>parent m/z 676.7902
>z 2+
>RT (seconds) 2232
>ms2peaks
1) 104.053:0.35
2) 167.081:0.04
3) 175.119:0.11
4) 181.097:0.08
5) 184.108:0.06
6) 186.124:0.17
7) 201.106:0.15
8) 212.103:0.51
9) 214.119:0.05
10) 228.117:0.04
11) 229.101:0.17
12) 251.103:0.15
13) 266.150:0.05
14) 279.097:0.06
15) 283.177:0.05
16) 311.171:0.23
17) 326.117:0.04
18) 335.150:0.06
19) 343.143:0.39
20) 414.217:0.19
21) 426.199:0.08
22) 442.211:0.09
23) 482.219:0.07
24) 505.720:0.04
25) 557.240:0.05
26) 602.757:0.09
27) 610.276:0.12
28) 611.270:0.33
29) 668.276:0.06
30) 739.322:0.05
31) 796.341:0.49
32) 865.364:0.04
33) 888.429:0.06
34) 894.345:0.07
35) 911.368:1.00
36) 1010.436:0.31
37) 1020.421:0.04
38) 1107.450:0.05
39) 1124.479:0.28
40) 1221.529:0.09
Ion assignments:
911.368 y7
212.103 PN internal
796.341 y6
343.143 b3
104.053 M immonium
611.270 y10²⁺
1010.436 y8
1124.479 y9
311.171 PNV internal
414.217 a4
229.101 b2
186.124 NV-CO internal
201.106 a2
610.276 y4
175.119 y1
442.211 b4
1221.529 y10
602.757 y10-NH3²⁺
426.199 PNVN[Deamidated] internal
482.219 y3
894.345 y7-NH3
184.108 PN-CO internal
335.150 y2
668.276 precursor-NH3²⁺
214.119 NV internal
739.322 y5
1107.450 y9-NH3
557.240 b5
326.117 b3-NH3
505.720 y8²⁺
Best match: MPNVN[Deamidated]GEQFC[Carbamidomethyl]R
Confidence in the match: high, 99%
Monoisotopic mass: 1351.5649 Da
Error: +0.7 ppm
Cleavages seen: 10 of 10
Protein match: Response regulator FrzZ (frzZ, Q1D4V4)
Protein's organism: Myxococcus xanthus
Precursor neutral mass: 1351.566 Da
Stretches of unproven order: none

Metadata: Species: Myxococcus xanthus DK 1622. Experimental condition: strain: DK1622 derivative. Peptides were produced with trypsin as the protease. Instrument = Q Exactive.